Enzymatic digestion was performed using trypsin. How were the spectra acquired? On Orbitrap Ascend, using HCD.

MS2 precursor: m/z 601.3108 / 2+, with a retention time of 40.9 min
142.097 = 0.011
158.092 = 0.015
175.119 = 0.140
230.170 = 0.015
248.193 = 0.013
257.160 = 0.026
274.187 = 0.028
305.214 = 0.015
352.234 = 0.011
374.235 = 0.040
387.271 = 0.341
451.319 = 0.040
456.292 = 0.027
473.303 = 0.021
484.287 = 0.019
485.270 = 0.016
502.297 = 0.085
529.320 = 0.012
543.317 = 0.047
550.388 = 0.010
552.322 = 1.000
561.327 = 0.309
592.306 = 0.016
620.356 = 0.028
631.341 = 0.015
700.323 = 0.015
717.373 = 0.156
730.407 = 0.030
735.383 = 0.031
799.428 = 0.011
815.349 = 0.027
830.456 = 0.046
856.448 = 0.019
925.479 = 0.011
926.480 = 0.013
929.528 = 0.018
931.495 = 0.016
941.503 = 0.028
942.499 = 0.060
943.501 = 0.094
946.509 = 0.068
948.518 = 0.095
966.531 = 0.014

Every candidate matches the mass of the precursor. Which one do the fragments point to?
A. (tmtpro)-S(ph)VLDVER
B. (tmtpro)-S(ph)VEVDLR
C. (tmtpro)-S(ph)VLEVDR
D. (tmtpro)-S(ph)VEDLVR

D. Series b and y, matched ions: 3 for A, 5 for B, 3 for C and 8 for D.

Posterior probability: 99%
Annotated peaks: 175.119 y1+, 274.187 y2+, 387.271 y3+, 502.297 y4+, 631.341 y5+, 730.407 y6+, 700.323 b3+, 815.349 b4+, 158.092 y1-NH3+, 257.160 y2-NH3+, 484.287 y4-H2O+, 485.270 y4-NH3+, 473.303 b2-H3PO4+, 717.373 b4-H3PO4+, 830.456 b5-H3PO4+, 929.528 b6-H3PO4+, 552.322 p-H3PO4++, 592.306 p-H2O++, 305.214 whole tag